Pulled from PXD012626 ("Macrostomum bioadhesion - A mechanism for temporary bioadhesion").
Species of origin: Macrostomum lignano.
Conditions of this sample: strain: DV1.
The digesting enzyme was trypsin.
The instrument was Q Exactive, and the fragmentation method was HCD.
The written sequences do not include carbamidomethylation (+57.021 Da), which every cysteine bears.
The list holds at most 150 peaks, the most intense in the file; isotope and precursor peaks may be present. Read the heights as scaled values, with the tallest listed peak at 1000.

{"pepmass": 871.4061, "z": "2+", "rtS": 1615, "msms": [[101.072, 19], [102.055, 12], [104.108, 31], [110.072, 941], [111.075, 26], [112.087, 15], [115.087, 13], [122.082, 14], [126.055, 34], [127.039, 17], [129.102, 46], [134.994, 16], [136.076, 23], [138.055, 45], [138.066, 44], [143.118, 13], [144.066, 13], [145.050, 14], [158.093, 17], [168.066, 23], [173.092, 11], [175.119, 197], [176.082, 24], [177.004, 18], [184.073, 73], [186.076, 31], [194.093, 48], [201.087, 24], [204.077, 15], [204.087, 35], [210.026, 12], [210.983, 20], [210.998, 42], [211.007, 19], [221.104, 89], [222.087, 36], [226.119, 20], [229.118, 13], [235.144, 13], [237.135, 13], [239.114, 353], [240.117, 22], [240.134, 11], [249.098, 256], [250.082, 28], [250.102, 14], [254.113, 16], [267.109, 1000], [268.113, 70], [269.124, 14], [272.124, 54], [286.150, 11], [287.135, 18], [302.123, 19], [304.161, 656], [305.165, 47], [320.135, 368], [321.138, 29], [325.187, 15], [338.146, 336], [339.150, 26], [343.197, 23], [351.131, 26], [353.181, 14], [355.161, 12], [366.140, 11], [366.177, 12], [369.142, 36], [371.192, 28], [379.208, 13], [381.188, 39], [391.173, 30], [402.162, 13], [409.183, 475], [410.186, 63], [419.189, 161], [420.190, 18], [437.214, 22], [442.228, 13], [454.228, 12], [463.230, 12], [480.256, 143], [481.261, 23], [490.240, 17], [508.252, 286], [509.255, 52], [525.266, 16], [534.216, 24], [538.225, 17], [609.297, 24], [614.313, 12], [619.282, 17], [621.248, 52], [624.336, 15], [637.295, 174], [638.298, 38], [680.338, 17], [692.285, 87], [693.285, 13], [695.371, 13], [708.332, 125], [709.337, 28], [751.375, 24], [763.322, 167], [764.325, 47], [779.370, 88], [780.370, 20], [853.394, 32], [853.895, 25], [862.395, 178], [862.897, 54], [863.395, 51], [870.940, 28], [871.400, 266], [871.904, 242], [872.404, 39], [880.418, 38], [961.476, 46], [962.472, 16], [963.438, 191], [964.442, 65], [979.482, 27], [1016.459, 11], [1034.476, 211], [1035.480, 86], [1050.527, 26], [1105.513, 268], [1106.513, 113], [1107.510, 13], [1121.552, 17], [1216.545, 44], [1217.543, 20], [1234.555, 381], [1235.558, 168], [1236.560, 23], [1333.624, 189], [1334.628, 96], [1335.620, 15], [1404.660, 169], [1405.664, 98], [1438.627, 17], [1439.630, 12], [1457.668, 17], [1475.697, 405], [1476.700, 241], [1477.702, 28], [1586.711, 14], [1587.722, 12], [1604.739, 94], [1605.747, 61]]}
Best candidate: HEAAVEAATVAASDDER
How sure: 0.99
Modified residues: none
Protein: Uncharacterized protein (BOX15_Mlig001776g3, A0A267EBN6)
Protein's organism: Macrostomum lignano
Measured neutral mass: 1740.798 Da
Marked peaks:
| m/z | ion |
|---|---|
| 102.055 | E immonium |
| 110.072 | H immonium |
| 111.075 | H immonium M+1 |
| 112.087 | R-17 immonium |
| 158.093 | y1-17 |
| 173.092 | internal AT |
| 175.119 | y1 |
| 201.087 | internal EA |
| 229.118 | internal VE |
| 239.114 | a2 |
| 240.117 | a2 M+1 |
| 249.098 | b2-18 |
| 250.102 | b2-18 M+1 |
| 254.113 | internal EAA-18 |
| 267.109 | b2 |
| 268.113 | b2 M+1 |
| 272.124 | internal EAA |
| 286.150 | y2-18 |
| 287.135 | y2-17 |
| 304.161 | y2 |
| 305.165 | y2 M+1 |
| 320.135 | b3-18 |
| 321.138 | b3-18 M+1 |
| 338.146 | b3 |
| 339.150 | b3 M+1 |
| 343.197 | internal AATV |
| 371.192 | internal EAAV |
| 381.188 | a4 |
| 391.173 | b4-18 |
| 402.162 | y3-17 |
| 409.183 | b4 |
| 410.186 | b4 M+1 |
| 419.189 | y3 |
| 420.190 | y3 M+1 |
| 480.256 | a5 |
| 481.261 | a5 M+1 |
| 508.252 | b5 |
| 509.255 | b5 M+1 |
| 534.216 | y4 |
| 609.297 | a6 |
| 619.282 | b6-18 |
| 621.248 | y5 |
| 637.295 | b6 |
| 638.298 | b6 M+1 |
| 680.338 | a7 |
| 692.285 | y6 |
| 693.285 | y6 M+1 |
| 708.332 | b7 |
| 709.337 | b7 M+1 |
| 751.375 | a8 |
| 763.322 | y7 |
| 764.325 | y7 M+1 |
| 779.370 | b8 |
| 780.370 | b8 M+1 |
| 862.395 | y8 |
| 863.395 | y8 M+1 |
| 871.400 | parent^2 |
| 871.904 | parent^2 M+1 |
| 872.404 | parent^2 M+2 |
| 880.418 | b9 |
| 961.476 | b10-18 |
| 962.472 | b10-18 M+1 |
| 963.438 | y9 |
| 964.442 | y9 M+1 |
| 979.482 | b10 |
| 1016.459 | y10-18 |
| 1034.476 | y10 |
| 1035.480 | y10 M+1 |
| 1050.527 | b11 |
| 1105.513 | y11 |
| 1106.513 | y11 M+1 |
| 1107.510 | y11 M+2 |
| 1121.552 | b12 |
| 1216.545 | y12-18 |
| 1217.543 | y12-18 M+1 |
| 1234.555 | y12 |
| 1235.558 | y12 M+1 |
| 1236.560 | y12 M+2 |
| 1333.624 | y13 |
| 1334.628 | y13 M+1 |
| 1404.660 | y14 |
| 1405.664 | y14 M+1 |
| 1475.697 | y15 |
| 1476.700 | y15 M+1 |
| 1477.702 | y15 M+2 |
| 1604.739 | y16 |
| 1605.747 | y16 M+1 |